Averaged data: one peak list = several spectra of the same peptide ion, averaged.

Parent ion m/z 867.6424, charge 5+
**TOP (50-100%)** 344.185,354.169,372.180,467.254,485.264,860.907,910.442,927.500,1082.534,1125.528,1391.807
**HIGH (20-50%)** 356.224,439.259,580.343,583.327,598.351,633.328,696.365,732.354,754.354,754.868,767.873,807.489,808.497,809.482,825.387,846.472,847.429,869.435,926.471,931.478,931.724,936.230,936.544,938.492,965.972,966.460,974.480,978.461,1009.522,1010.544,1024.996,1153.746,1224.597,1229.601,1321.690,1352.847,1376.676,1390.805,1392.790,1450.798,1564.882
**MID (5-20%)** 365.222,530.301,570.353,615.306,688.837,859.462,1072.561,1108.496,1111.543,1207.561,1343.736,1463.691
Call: E[-18.0106]LEQLPQLLEDLEAKLEALQTQVADASFFSQPHEQTQK
Estimated probability: 90%
Lower-ranked matches: n/a
Modifications: cyclisation to pyroglutamate on E1
Calculated mass: 4333.1754 Da
Bonds covered: 12 of 37
From protein: ATP-binding protein Uup (uup, P43672)
Position in protein: 569-606
Stretches of unproven order: E1-E3, Q4-Q20, S30-H33, E34-K38
Assignments: b3+ (354.169), int. LLE (356.224), y10++ (615.306), y5+ (633.328), y11++ (688.837), int. PQLLED (696.365), y12++ (732.354), y13++ (767.873), y14++ (825.387), y15++ (860.907), y16++ (910.442), y17-NH3++ (965.972), y17-NH3++ isotope (966.460), y17++ (974.480), y8-NH3+ (978.461), y18++ (1024.996), y9+ (1082.534), y10+ (1229.601), y11+ (1376.676), y12+ (1463.691)

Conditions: Taxonomy: Escherichia coli. Tandem mass spectra were obtained by HCD.